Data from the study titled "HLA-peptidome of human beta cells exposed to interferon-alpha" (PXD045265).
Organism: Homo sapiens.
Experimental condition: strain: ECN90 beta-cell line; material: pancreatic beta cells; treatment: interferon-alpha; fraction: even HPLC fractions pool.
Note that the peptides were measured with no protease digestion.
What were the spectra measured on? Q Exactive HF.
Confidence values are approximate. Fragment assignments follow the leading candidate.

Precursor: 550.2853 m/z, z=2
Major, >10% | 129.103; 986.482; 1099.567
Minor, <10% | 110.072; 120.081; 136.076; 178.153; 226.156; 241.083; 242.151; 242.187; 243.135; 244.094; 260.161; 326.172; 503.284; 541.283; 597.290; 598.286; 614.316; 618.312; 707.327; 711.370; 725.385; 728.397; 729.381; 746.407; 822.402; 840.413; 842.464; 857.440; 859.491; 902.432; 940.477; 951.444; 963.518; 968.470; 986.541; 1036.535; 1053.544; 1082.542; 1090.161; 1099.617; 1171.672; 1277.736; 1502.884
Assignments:
b2: 241.083
y2-H2O: 242.151
y2-NH3: 243.135
y2: 260.161
a3: 326.172
y4: 503.284
p-H2O^2: 541.283
b5: 597.290
y5: 618.312
b6: 725.385
y6-H2O: 728.397
y6-NH3: 729.381
y6: 746.407
b7-H2O: 822.402
b7: 840.413
y7-NH3: 842.464
y7: 859.491
a8: 940.477
b8-NH3: 951.444
b8: 968.470
p: 1099.567
Match: [-17.0265]-QEIKDKDQL 0.99
Mods: cyclisation to pyroglutamate on the N-terminus | Theoretical neutral mass: 1098.5557 Da | Precursor mass error: +0.3 ppm | Intensity explained: 65% | Bond coverage: 7 of 8 | Protein: Spindle assembly abnormal protein 6 homolog (SASS6, Q6UVJ0) | Position in protein: 329-337 | Taxon: Homo sapiens | Observed mass: 1098.556 Da | Order not fixed by the main ion series: Q1-E2